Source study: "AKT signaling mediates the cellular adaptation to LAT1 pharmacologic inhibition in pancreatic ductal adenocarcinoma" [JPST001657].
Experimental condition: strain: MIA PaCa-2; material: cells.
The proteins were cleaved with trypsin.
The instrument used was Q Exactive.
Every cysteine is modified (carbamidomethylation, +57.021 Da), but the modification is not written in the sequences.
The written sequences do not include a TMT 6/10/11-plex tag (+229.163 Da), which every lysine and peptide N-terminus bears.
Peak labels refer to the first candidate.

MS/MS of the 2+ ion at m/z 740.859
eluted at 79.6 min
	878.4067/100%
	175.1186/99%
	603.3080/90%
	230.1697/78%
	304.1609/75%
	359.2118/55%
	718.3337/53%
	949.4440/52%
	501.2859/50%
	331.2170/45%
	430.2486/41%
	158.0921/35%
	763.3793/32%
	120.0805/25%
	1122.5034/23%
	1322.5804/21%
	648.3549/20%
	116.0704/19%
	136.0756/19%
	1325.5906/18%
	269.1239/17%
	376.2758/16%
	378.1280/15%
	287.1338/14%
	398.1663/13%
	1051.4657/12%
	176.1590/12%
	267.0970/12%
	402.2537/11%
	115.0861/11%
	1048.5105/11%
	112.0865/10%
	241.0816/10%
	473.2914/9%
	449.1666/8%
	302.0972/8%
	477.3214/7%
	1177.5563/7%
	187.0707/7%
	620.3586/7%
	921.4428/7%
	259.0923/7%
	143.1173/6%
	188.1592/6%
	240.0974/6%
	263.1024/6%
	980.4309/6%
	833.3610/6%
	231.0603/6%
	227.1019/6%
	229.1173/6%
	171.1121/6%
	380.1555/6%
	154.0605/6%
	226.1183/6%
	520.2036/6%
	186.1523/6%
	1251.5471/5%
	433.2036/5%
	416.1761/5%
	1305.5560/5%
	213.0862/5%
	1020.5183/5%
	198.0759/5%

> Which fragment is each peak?
175.1186  y1+ +R
304.1609  y2+ +E
433.2036  y3+ +E
603.3080  y5+ +AV
718.3337  y6+ +D
833.3610  y7+ +D
980.4309  y8+ +F
1051.4657  y9+ +A
1122.5034  y10+ +A
359.2118  b1+ +E
430.2486  b2+ +A
501.2859  b3+ +A
648.3549  b4+ +F
763.3793  b5+ +D
878.4067  b6+ +D
949.4440  b7+ +A
1048.5105  b8+ +V
1177.5563  b9+ +E
158.0921  y1-NH3+
287.1338  y2-NH3+
416.1761  y3-NH3+
331.2170  a1+
402.2537  a2+
473.2914  a3+
620.3586  a4+
921.4428  a7+
1020.5183  a8+
143.1173  internal-AV-CO
171.1121  internal-AV
187.0707  internal-DA
229.1173  internal-VE
231.0603  internal-DD
241.0816  internal-EE-H2O
259.0923  internal-EE
263.1024  internal-FD
302.0972  internal-DDA
378.1280  internal-FDD
449.1666  internal-AFDD
112.0865  immonium R-NH3
120.0805  immonium F
230.1697  tag ion

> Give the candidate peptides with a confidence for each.
#1 EAAFDDAVEER (prob. 99%)

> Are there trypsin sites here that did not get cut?
None were missed.

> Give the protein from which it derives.
Histone-binding protein RBBP4 (RBBP4, Q09028), residues 5 to 15.

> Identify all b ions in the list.
b1, b2, b3, b4, b5, b6, b7, b8 and b9.

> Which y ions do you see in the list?
y1, y2, y3, y5, y6, y7, y8, y9 and y10.